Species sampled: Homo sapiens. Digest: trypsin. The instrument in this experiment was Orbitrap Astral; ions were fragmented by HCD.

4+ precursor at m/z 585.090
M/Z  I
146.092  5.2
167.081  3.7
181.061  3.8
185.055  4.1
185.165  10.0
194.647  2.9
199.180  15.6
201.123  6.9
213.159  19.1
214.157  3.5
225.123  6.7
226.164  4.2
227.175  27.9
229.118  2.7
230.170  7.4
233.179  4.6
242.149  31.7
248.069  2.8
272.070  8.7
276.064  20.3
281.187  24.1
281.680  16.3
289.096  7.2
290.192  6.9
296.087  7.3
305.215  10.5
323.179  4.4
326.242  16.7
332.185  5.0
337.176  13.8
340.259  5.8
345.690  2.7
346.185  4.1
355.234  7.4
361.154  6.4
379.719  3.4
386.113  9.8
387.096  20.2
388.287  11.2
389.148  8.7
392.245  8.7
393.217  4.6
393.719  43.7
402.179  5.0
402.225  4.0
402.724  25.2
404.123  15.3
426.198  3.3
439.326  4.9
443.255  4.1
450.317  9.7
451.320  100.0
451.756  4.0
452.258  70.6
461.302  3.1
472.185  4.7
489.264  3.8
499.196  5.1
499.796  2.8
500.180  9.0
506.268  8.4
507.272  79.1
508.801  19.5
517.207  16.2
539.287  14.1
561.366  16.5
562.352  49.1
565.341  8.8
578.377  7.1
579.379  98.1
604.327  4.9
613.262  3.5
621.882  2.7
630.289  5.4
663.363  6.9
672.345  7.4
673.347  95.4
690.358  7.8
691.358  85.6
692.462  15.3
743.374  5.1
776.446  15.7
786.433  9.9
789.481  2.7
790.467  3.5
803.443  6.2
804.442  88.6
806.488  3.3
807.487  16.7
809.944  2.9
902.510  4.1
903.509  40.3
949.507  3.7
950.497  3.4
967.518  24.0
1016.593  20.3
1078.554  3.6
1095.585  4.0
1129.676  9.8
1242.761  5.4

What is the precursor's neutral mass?
2336.331 Da [(m/z − 1.00728) × 4].

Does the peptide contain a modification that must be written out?
Yes, report a TMTpro tag on the N-terminus, carbamidomethylation on C11 and a TMTpro tag on K15.

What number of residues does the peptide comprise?
Residues: 15.

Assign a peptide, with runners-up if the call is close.
[TMTpro]-SDPSIVLLLQC[Carbamidomethyl]DIQK[TMTpro]
Est. probability: 99%
Other possibilities: -

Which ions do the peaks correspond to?
mz,ion
185.165,IV-CO internal
199.180,LL-CO internal
201.123,SI internal
213.159,IV internal
226.164,y1++
227.175,LL internal
229.118,DI internal
242.149,LQ internal
248.069,C[Carbamidomethyl]D-CO internal
276.064,C[Carbamidomethyl]D internal
281.680,y2-NH3++
289.096,QC[Carbamidomethyl] internal
290.192,y2++
305.215,cleaved tag
326.242,IVL internal
340.259,LLL internal
355.234,LLQ internal
389.148,C[Carbamidomethyl]DI internal
392.245,b1
402.179,LQC[Carbamidomethyl] internal
404.123,QC[Carbamidomethyl]D internal
439.326,IVLL internal
451.320,y1
489.264,b2-H2O
507.272,b2
517.207,LQC[Carbamidomethyl]D internal
539.287,y6-H2O++
561.366,y2-H2O
562.352,y2-NH3
579.379,y2
604.327,b3
663.363,a4
673.347,b4-H2O
691.358,b4
692.462,y3
776.446,a5
786.433,b5-H2O
789.481,y4-H2O
790.467,y4-NH3
804.442,b5
807.487,y4
903.509,b6
949.507,y5-H2O
950.497,y5-NH3
967.518,y5
1016.593,b7
1078.554,y6-NH3
1095.585,y6
1129.676,b8
1242.761,b9